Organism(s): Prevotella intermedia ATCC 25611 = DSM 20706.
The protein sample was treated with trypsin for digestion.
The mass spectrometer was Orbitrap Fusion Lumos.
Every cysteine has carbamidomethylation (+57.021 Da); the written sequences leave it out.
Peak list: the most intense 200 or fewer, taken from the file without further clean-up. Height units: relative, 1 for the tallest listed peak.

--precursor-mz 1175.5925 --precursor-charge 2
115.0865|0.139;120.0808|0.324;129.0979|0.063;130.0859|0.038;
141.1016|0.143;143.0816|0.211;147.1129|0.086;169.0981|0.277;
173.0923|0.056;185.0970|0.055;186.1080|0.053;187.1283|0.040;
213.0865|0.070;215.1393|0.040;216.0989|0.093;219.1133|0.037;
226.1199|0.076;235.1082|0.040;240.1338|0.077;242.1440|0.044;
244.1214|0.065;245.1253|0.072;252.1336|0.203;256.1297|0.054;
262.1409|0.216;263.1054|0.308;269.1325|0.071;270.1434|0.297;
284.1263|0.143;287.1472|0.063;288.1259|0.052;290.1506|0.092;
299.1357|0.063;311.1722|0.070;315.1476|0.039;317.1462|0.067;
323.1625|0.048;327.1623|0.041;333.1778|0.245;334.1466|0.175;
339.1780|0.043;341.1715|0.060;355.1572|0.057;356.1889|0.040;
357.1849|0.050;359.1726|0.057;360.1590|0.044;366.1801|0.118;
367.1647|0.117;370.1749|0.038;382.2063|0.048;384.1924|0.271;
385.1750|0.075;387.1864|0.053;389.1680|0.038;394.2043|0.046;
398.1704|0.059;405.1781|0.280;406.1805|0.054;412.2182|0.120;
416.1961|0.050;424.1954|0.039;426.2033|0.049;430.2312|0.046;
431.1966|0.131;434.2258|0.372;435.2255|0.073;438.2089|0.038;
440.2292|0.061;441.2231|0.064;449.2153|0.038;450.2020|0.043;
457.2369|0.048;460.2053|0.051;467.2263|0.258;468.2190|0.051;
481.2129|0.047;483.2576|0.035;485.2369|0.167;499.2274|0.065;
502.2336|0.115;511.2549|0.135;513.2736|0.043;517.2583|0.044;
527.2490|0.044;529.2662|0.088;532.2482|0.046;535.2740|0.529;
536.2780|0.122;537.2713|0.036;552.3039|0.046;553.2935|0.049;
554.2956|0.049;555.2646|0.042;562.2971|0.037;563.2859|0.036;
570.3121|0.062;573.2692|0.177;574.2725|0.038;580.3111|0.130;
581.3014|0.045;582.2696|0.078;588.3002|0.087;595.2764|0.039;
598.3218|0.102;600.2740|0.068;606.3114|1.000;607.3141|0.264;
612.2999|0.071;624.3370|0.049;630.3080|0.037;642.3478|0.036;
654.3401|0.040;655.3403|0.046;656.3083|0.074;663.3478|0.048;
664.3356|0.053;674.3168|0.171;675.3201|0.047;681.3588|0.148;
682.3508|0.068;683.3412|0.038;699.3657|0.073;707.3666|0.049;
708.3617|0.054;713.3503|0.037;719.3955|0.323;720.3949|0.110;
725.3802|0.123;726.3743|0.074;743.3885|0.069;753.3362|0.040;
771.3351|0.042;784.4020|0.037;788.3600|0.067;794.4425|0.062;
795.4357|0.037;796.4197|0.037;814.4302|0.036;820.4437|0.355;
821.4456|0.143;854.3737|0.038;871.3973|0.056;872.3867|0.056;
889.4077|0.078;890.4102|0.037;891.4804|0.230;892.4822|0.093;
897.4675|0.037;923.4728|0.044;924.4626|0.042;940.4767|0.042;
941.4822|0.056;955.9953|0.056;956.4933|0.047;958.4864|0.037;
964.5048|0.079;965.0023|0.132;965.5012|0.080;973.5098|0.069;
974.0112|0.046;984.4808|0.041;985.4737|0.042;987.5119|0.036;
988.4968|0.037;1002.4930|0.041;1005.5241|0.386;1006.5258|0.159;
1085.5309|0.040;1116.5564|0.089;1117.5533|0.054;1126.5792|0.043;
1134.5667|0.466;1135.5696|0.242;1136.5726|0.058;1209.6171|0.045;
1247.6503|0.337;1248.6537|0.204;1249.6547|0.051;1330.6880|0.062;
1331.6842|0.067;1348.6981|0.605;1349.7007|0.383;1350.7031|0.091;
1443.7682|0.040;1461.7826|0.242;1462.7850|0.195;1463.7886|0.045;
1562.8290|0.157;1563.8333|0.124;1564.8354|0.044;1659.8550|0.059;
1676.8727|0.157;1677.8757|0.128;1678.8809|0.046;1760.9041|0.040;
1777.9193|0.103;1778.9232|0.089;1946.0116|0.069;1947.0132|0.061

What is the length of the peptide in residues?
23 residues long.

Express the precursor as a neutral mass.
The expression (m/z − 1.00728) × 2 evaluates to 2349.170 Da.

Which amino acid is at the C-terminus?
Lysine (K).

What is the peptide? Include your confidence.
AAFDPATNTLTLENATIATTADK 99%

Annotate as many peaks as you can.
ion	m/z
y6	606.3114
y13	1348.6981
y5	535.2740
y11	1134.5667
y10	1005.5241
y13 iso1	1349.7007
y4	434.2258
y8	820.4437
y12	1247.6503
immonium F	120.0808
y7	719.3955
internal FD	263.1054
internal PAT	270.1434
b4	405.1781
internal PA	169.0981
y6 iso1	607.3141
y3	333.1778
y14	1461.7826
y11 iso1	1135.5696
y9	891.4804
y2	262.1409
b2	143.0816
y12 iso1	1248.6537
internal PAT-H2O	252.1336
y14 iso1	1462.7850
b6	573.2692
b7	674.3168
internal PATNT	485.2369
y10 iso1	1006.5258
y15	1562.8290
y16	1676.8727
internal DPA	284.1263
y8 iso1	821.4456
internal PA-CO	141.1016
a2	115.0865
y19-NH3++	965.0023
internal AFDP	431.1966
y16 iso1	1677.8757
y15 iso1	1563.8333
y5 iso1	536.2780
b5	502.2336
y7 iso1	720.3949
y17	1777.9193
internal PATNTL	598.3218
internal TN	216.0989
y9 iso1	892.4822
b3	290.1506
y13 iso2	1350.7031
y17 iso1	1778.9232
y11-H2O	1116.5564
y6-H2O	588.3002
y1	147.1129
y19-NH3++ iso1	965.5012
y19-H2O++	964.5048
b9	889.4077
internal DPAT	385.1750
b7-H2O	656.3083
y4 iso1	435.2255
internal DP	213.0865
y19	1946.0116
y19++	973.5098
internal TNT	317.1462
b8	788.3600
y13-NH3	1331.6842
internal TNT-H2O	299.1357
y13-H2O	1330.6880
y19 iso1	1947.0132
y16-NH3	1659.8550
y11 iso2	1136.5726
b9-H2O	871.3973
internal AT	173.0923
b9-NH3	872.3867
b4 iso1	406.1805
y11-H2O iso1	1117.5533
y12 iso2	1249.6547
b7 iso1	675.3201
internal TNTL	430.2312
y19++ iso1	974.0112
y16 iso2	1678.8809
y14 iso2	1463.7886
y15 iso2	1564.8354
y5-H2O	517.2583
internal FDP	360.1590
b8-NH3	771.3351
b10-NH3	985.4737
b10	1002.4930
b10-H2O	984.4808
internal FD-CO	235.1082
y14-H2O	1443.7682
b11-H2O	1085.5309
y17-NH3	1760.9041
internal TL	215.1393
b6 iso1	574.2725
y1-NH3	130.0859
internal TTAD	389.1680
b9 iso1	890.4102
y10-NH3	988.4968
internal AF	219.1133
y10-H2O	987.5119

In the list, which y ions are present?
y1, y2, y3, y4, y5, y6, y7, y8, y9, y10, y11, y12, y13, y14, y15, y16, y17 and y19.

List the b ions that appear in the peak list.
b2, b3, b4, b5, b6, b7, b8, b9 and b10.